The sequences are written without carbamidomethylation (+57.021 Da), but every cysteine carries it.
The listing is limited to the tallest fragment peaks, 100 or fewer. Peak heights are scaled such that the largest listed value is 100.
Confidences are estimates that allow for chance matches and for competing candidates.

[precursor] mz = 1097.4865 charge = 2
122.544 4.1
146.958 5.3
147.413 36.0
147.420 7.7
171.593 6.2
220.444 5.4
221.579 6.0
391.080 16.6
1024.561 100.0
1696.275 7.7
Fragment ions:
m/z 1024.561: y10
Call: NDHSYQYM(ox)DSGAFGIFLGR [60%] / other [40%]
Measured neutral mass: 2192.958 Da

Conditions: The study covers Spodoptera frugiperda and Trichoplusia ni. Conditions of this sample: strain: High Five; material: cells; extract: tryptic peptides, high pH reversed-phase prefractionated; method: MaxQuant Andromeda peak list, HCD FTMS. The protein sample was treated with trypsin for digestion. Multiply charged fragments may be listed at their singly charged m/z, since the data were charge-deconvoluted.